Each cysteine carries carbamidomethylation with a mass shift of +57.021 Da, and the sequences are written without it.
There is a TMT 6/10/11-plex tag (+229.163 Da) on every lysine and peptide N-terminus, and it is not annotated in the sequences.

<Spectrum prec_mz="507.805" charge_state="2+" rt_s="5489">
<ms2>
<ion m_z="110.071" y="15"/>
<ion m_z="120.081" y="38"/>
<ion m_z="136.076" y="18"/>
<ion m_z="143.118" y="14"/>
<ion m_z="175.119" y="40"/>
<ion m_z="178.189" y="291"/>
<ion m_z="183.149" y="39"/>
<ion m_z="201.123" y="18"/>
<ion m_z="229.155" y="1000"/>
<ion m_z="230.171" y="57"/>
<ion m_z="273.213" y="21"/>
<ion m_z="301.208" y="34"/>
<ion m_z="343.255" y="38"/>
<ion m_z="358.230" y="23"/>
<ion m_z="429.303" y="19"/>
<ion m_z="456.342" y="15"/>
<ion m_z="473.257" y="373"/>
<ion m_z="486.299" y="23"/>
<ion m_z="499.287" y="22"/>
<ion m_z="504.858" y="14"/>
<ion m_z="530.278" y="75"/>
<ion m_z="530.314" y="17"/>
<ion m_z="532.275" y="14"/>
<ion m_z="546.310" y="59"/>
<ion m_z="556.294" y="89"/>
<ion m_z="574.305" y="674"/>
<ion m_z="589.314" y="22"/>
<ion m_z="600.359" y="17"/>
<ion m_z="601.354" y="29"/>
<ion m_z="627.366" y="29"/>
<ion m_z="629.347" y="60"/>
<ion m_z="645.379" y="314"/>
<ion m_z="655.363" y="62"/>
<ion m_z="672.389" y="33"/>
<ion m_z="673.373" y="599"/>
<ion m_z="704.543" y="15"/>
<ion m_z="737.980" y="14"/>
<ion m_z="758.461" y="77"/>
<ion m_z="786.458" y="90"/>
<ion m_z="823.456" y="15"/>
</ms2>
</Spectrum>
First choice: AGDTVIPL 0.99
Mods: only the fixed ones; Chemical formula: C43[13C]4H80N9[15N]O14; Calculated mass: 1013.5960 Da; Backbone bonds with an ion: 6 of 7; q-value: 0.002; From protein: Alcohol dehydrogenase class-3 (ADH5, P11766); Position in protein: 85-92; Measured neutral mass: 1013.595 Da; Peptide ends: one end was not made by the enzyme
Fragment annotation: [(201.123, "internal-TV"), (229.155, "y2+"), (230.171, "cleaved tag"), (273.213, "a1+"), (301.208, "b1+"), (358.230, "b2+"), (473.257, "b3+"), (546.310, "a4+"), (556.294, "b4-H2O+"), (574.305, "b4+"), (645.379, "a5+"), (655.363, "b5-H2O+"), (673.373, "b5+"), (758.461, "a6+"), (786.458, "b6+")]

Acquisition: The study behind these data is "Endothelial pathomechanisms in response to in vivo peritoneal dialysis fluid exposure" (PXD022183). Organism of origin: Homo sapiens. The protease here was trypsin. The mass spectrometer used was Q Exactive, with HCD as the fragmentation method.